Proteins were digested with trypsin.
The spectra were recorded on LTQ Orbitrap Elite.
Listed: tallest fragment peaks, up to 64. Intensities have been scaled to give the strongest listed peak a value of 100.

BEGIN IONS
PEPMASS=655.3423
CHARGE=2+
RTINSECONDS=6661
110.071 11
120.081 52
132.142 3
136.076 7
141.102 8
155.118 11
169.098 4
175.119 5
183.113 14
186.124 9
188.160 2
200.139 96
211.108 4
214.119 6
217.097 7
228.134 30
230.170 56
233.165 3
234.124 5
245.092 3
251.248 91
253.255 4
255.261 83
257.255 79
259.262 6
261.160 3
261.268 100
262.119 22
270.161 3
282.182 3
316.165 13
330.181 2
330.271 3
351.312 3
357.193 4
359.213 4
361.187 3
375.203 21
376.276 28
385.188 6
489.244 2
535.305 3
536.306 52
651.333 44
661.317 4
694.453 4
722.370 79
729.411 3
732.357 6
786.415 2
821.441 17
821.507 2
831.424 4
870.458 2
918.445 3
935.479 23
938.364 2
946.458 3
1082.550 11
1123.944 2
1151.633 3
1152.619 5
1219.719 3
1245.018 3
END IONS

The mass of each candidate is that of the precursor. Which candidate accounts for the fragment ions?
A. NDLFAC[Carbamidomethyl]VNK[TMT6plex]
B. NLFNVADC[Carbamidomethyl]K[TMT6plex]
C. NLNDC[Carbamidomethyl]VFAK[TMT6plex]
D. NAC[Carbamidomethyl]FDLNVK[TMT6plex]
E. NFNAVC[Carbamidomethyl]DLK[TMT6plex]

The answer is B. b and y ions with a match: 1 for A, 10 for B, 3 for C, 1 for D and 2 for E.

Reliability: 0.99
Labelled peaks: 376.276 y1; 536.306 y2; 651.333 y3; 722.370 y4; 821.441 y5; 935.479 y6; 1082.550 y7; 228.134 b2; 375.203 b3; 489.244 b4; 211.108 b2-NH3; 357.193 b3-H2O; 200.139 a2; 186.124 internal NV-CO; 214.119 internal NV; 233.165 internal LF-CO; 234.124 internal FN-CO; 261.160 internal LF; 262.119 internal FN; 361.187 internal FNV; 120.081 immonium F; 230.170 tag ion